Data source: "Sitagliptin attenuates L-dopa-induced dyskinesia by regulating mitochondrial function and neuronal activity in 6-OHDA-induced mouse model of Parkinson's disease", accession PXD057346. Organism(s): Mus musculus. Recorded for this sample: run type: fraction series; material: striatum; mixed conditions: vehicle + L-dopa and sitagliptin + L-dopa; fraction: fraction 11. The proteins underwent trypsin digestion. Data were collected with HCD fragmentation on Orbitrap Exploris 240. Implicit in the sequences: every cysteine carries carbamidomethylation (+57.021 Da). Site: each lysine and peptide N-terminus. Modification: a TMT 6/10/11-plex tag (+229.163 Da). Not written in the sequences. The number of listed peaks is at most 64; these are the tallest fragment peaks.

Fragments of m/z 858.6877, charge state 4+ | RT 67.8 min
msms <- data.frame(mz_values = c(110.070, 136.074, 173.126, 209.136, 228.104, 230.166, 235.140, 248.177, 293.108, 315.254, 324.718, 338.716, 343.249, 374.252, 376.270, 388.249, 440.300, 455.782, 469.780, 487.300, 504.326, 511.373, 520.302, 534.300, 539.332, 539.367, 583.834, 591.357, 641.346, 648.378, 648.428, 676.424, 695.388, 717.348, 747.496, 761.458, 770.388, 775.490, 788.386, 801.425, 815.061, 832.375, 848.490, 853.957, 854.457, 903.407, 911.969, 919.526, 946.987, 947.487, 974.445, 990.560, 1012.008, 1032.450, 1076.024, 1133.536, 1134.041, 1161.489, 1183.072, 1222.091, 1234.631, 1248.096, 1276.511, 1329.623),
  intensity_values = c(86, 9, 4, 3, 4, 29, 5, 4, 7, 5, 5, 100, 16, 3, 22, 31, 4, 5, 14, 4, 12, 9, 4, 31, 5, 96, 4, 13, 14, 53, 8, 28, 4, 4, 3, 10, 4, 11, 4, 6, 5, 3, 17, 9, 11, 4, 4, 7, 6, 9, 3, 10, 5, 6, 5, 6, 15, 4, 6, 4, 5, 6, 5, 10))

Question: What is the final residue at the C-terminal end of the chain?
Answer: K, lysine.

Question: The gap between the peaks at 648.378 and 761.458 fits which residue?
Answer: Observed 113.080, residue mass 113.084, matched to leucine or isoleucine (L/I).

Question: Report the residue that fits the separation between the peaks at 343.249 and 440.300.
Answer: A gap of 97.051 fits proline (P), residue mass 97.053.

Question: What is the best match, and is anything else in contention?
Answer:
* LPVHVYEVDEEADKDEDAASLGSQK (confident)

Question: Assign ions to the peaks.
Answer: 338.716 (b4^2+), 539.367 (b3), 110.070 (imm. H), 648.378 (y4), 534.300 (b7^2+), 388.249 (b5^2+), 230.166 (tag ion), 676.424 (b4), 376.270 (y1), 848.490 (y6), 343.249 (b1), 1134.041 (y17^2+ isotope), 641.346 (b9^2+), 469.780 (b6^2+), 591.357 (y3), 504.326 (y2), 775.490 (b5), 854.457 (y12^2+ isotope), 761.458 (y5), 990.560 (y8), 511.373 (a3), 853.957 (y12^2+), 136.074 (imm. Y), 947.487 (y14^2+ isotope), 648.428 (a4), 919.526 (y7), 293.108 (int. YE), 1133.536 (y17^2+), 1248.096 (b18-H2O^2+), 946.987 (y14^2+), 1183.072 (y18^2+), 315.254 (a1), 1076.024 (y16^2+), 1234.631 (y10), 440.300 (b2), 717.348 (int. DKDE), 770.388 (b11^2+), 487.300 (y2-NH3), 583.834 (b8^2+), 747.496 (a5)

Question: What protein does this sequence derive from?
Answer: Dedicator of cytokinesis protein 9 (Dock9, Q8BIK4), residues 159 to 183.

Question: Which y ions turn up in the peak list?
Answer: y1, y2, y3, y4, y5, y6, y7, y8, y10, y12, y14, y16, y17 and y18.

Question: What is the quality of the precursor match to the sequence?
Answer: -14.4 ppm, based on a calculated m/z of 858.7001.

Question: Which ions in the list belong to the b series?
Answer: b1, b2, b3, b4, b5, b6, b7, b8, b9 and b11.